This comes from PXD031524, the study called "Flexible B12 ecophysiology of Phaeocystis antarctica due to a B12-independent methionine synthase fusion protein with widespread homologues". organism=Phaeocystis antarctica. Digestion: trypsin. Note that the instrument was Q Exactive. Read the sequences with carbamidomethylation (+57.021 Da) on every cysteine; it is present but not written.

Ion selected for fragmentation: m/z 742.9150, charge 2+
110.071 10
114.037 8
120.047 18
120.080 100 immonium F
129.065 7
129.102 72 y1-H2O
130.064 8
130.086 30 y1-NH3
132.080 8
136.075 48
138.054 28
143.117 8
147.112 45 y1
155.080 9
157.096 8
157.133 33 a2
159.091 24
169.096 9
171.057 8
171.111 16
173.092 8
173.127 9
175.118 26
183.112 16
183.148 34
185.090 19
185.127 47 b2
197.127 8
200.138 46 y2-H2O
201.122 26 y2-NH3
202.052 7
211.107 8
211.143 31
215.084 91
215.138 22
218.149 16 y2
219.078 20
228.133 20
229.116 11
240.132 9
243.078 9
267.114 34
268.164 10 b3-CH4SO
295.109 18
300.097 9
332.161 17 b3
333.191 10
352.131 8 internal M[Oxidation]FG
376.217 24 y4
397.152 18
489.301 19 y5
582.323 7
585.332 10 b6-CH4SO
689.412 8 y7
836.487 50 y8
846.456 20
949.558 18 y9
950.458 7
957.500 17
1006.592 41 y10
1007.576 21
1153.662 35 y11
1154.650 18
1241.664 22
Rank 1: LAM[Oxidation]FGIFSLISAAK, 0.99
Mods: oxidation on M3
Formula: C70H113N15O18S
Monoisotopic mass: 1483.8109 Da
Precursor mass error: +3.1 ppm
Matched intensity: 46%
Bond coverage: 10 of 13
Protein match: Chlorophyll a-b binding protein, chloroplastic (PANT1444_LOCUS7748, A0A7S0EGL1)
Position in protein: 326-339
Organism: Phaeocystis antarctica